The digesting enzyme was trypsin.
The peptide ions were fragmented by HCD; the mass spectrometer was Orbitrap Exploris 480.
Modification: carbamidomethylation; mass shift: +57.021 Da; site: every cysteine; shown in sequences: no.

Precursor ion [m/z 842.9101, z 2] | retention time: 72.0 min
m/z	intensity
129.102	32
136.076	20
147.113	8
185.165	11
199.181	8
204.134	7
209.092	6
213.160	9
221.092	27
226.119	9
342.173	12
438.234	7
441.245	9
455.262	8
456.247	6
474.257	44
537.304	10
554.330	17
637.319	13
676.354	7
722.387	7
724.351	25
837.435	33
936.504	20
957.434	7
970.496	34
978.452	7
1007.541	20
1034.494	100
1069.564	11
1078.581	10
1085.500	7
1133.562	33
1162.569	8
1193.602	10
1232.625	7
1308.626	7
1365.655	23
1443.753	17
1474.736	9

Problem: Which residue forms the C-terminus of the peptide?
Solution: The residue is lysine (K).

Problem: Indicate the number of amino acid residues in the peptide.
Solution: Length: 16 residues.

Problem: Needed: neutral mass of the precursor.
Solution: First m/z − 1.00728, then × 2: 1683.806 Da.

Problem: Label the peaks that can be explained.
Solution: 147.113: y1 +K; 474.257: y4 +PTE; 637.319: y5 +Y; 724.351: y6 +S; 837.435: y7 +L; 936.504: y8 +V; 1007.541: y9 +A; 1078.581: y10 +A; 1193.602: y11 +D; 1365.655: y13 +GD; 221.092: b2 +YG; 129.102: y1-18; 456.247: y4-18; 185.165: int. VL-28; 213.160: int. VL; 136.076: imm Y

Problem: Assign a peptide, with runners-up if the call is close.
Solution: YGVGDDAAVLSYPTEK (very strong, 99%)

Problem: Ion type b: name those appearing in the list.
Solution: b2.

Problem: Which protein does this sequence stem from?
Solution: Thiamine-monophosphate kinase (thiL, A0A412XRZ4, Bacteroides intestinalis), residues 30 to 45.

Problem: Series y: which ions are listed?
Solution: y1, y4, y5, y6, y7, y8, y9, y10, y11 and y13.

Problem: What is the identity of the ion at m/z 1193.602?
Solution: The identity of the m/z 1193.602 peak is y11: the last 11 residues (DAAVLSYPTEK), charge 1+.